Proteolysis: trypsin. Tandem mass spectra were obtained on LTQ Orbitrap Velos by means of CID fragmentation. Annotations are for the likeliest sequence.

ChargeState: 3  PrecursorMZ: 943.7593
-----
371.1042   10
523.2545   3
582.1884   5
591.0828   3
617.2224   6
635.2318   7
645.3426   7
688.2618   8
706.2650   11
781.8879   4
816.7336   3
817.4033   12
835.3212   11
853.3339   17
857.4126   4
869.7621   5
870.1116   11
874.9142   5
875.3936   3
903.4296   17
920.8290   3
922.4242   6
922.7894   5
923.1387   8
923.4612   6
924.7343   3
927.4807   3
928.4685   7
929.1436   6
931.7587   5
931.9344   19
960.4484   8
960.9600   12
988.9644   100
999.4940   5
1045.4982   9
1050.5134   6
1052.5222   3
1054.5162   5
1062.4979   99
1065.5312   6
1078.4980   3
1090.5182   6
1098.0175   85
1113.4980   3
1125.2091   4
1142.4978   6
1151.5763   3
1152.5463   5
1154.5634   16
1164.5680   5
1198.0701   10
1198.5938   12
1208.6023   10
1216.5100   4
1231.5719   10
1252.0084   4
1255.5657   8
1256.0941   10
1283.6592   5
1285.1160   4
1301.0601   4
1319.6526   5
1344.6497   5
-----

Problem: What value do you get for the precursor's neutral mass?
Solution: The value is 2828.256 Da, the product of (m/z − 1.00728) and 3.

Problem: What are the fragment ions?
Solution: {"645.3426": "y5", "817.4033": "y7", "1045.4982": "y9", "523.2545": "y9^2+", "1231.5719": "y10", "1344.6497": "y11", "781.8879": "y13^2+", "874.9142": "y15^2+", "903.4296": "y16^2+", "931.9344": "y17^2+", "960.4484": "y18^2+", "988.9644": "y19^2+", "1062.4979": "y20^2+", "1098.0175": "y21^2+", "1154.5634": "y22^2+", "1198.0701": "y23^2+", "1255.5657": "y24^2+", "635.2318": "b6", "706.2650": "b7", "853.3339": "b8", "617.2224": "b6-H2O", "688.2618": "b7-H2O", "835.3212": "b8-H2O", "922.4242": "precursor-CH4SO^3+"}

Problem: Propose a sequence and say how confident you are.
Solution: GDM[Oxidation]DSLAFGGGGGEFALWLDGDLYHGR (near certain, 99%)

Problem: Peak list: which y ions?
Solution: y5, y7, y9, y10, y11, y13, y15, y16, y17, y18, y19, y20, y21, y22, y23 and y24.

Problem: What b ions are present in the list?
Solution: b6, b7 and b8.

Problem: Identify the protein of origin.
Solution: Oxidation resistance protein 1 (OXR1, Q8N573), residues 819 to 845.

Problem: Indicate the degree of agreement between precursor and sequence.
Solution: Expected m/z 943.7573; deviation +2.1 ppm.